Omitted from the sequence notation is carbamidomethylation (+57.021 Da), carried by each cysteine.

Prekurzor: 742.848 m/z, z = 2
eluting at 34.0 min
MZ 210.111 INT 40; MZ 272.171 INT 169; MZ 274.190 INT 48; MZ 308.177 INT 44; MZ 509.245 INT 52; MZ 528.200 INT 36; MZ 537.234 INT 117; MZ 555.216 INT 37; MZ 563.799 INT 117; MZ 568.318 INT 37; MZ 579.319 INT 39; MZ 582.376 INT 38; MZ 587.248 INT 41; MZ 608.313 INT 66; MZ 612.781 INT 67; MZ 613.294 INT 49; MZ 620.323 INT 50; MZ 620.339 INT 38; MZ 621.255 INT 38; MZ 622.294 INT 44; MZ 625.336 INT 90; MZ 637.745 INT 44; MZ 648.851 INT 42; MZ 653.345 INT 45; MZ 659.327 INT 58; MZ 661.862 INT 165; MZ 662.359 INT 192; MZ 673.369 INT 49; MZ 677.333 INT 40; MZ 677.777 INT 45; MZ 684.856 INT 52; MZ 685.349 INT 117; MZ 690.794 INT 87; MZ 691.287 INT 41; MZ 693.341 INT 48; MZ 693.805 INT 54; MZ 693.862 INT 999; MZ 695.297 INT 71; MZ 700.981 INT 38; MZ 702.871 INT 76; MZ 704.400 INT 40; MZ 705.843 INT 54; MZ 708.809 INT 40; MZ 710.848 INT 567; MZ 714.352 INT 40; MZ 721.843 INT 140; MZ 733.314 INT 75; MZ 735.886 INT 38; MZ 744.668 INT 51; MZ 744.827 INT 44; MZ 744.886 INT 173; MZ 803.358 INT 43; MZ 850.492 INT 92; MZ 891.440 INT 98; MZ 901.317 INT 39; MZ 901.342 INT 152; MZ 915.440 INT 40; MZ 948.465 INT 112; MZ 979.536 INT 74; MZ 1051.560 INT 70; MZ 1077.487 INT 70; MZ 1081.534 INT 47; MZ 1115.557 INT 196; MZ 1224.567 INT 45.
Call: M(+15.99)IFEGPNKLS(+79.97)PR [high, 99%]
PTMs: oxidation on M1 and phosphorylation on S10 | Chemical formula: C62H102N17O21PS | Theoretical neutral mass: 1483.6895 Da | Source protein: Pre-mRNA cleavage complex 2 protein Pcf11 (PCF11, O94913) | Protein positions: 768-779 | Protein's organism: Homo sapiens | Precursor neutral mass: 1483.681 Da | Order not fixed by the main ion series: M1-I2, P6-S10, P11-R12
Peak assignments: 693.862: precursor-H3PO4 2+, 710.848: precursor-CH4SO 2+, 1115.557: b10-H3PO4, 272.171: y2, 537.234: b4, 563.799: y10-H3PO4 2+, 948.465: y8, 891.440: y7, 850.492: y8-H3PO4, 979.536: y9-H3PO4, 1077.487: y9, 612.781: y10 2+, 1224.567: y10, 915.440: b8-H2O, 582.376: y5-H3PO4, 620.339: y11-H3PO4 2+

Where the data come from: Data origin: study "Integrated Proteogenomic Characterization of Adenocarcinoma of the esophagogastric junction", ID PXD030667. In terms of species, the sample is from Homo sapiens. Proteins were digested with trypsin. Note that the instrument was autoflex.